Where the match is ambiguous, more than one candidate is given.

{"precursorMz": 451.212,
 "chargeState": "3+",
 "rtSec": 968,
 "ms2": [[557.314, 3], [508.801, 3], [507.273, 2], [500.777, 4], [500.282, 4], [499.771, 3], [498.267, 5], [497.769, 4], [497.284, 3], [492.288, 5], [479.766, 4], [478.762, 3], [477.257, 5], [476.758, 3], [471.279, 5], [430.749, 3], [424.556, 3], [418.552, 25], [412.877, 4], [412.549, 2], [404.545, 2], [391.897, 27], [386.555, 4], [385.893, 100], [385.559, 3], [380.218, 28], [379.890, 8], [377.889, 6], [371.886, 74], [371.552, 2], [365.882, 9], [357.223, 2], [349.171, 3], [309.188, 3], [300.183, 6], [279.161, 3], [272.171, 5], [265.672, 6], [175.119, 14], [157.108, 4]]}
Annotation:
- y1, 175.119
- y4, 557.314
- y4²⁺, 279.161
- y1-H2O, 157.108
- b2-H3PO4²⁺, 265.672
- b3-H3PO4²⁺, 349.171
- prec-H3PO4³⁺, 418.552
Likeliest peptide: [TMTpro]-S[Phospho]RS[Phospho]PERR (90%)
Modified residues: a TMTpro tag on the N-terminus, phosphorylation on S1 and phosphorylation on S3
Calculated mass: 1350.6131 Da
Explained intensity: 14%
Bond coverage: 2 of 6
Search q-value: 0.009
Protein: Zinc finger Ran-binding domain-containing protein 2 (ZRANB2, O95218)
Residues: 305-311
Neutral mass: 1350.614 Da
Stretches of unproven order: S1-S3, P4-R6

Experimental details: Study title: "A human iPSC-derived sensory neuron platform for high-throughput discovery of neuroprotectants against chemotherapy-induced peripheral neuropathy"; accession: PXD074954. Taxonomy: Homo sapiens. The sample: run type: fraction series; extract: Fe-NTA phosphopeptide enrichment; fraction: 17. Proteolytic enzyme: trypsin. Fragmentation by HCD; spectra measured on Orbitrap Ascend.